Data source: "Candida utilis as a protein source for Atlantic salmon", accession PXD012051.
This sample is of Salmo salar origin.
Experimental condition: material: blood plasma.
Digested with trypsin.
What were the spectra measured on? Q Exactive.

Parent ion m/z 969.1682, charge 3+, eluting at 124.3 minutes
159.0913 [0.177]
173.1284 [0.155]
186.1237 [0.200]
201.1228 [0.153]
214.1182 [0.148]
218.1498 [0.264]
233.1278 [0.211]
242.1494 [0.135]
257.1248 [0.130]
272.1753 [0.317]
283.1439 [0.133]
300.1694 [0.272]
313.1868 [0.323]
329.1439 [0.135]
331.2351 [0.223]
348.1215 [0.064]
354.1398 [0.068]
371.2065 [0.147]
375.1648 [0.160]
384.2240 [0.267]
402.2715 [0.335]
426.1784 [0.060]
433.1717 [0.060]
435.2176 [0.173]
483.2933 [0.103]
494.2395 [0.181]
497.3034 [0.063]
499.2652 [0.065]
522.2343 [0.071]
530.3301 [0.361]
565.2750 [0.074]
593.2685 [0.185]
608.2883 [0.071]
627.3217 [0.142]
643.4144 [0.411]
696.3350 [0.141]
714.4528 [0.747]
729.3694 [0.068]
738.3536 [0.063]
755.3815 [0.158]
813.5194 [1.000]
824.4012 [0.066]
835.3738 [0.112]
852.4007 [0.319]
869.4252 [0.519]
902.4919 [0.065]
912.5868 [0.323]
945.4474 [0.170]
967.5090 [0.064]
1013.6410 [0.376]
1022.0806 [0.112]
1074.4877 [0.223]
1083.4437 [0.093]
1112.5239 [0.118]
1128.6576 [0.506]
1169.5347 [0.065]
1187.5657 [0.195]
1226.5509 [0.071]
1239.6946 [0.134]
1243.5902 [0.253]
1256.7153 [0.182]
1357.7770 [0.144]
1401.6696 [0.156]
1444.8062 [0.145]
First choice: WLAQQQNPYGGFASTQDTVVALQALAK
ID confidence: 0.99
Monoisotopic mass: 2904.4770 Da | Precursor error: +2.0 ppm | Bonds covered: 20 of 26 | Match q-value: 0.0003 | Residues whose order the peaks leave open: W1-L2, P8-G11, F12-A13, A26-K27
Assignments:
159.0913 [0.177] Imm-W
173.1284 [0.155] ?
186.1237 [0.200] ?
201.1228 [0.153] y2-NH3
214.1182 [0.148] ?
218.1498 [0.264] y2
233.1278 [0.211] ?
242.1494 [0.135] internal LQ
257.1248 [0.130] internal QQ
272.1753 [0.317] a2
283.1439 [0.133] ?
300.1694 [0.272] b2
313.1868 [0.323] internal LAQ
329.1439 [0.135] ?
331.2351 [0.223] y3
348.1215 [0.064] ?
354.1398 [0.068] ?
371.2065 [0.147] b3
375.1648 [0.160] internal NPY
384.2240 [0.267] internal ALQA
402.2715 [0.335] y4
426.1784 [0.060] ?
433.1717 [0.060] ?
435.2176 [0.173] ?
483.2933 [0.103] ?
494.2395 [0.181] ?
497.3034 [0.063] ?
499.2652 [0.065] b4
522.2343 [0.071] internal PYGGF
530.3301 [0.361] y5
565.2750 [0.074] ?
593.2685 [0.185] internal PYGGFA
608.2883 [0.071] ?
627.3217 [0.142] b5
643.4144 [0.411] y6
696.3350 [0.141] ?
714.4528 [0.747] y7
729.3694 [0.068] ?
738.3536 [0.063] b6-NH3
755.3815 [0.158] b6
813.5194 [1.000] y8
824.4012 [0.066] ?
835.3738 [0.112] ?
852.4007 [0.319] b7-NH3
869.4252 [0.519] b7
902.4919 [0.065] ?
912.5868 [0.323] y9
945.4474 [0.170] ?
967.5090 [0.064] ?
1013.6410 [0.376] y10
1022.0806 [0.112] ?
1074.4877 [0.223] ?
1083.4437 [0.093] ?
1112.5239 [0.118] b9-NH3
1128.6576 [0.506] y11
1169.5347 [0.065] b10-NH3
1187.5657 [0.195] ?
1226.5509 [0.071] b11-NH3
1239.6946 [0.134] y12-NH3
1243.5902 [0.253] b11
1256.7153 [0.182] y12
1357.7770 [0.144] y13
1401.6696 [0.156] ?
1444.8062 [0.145] y14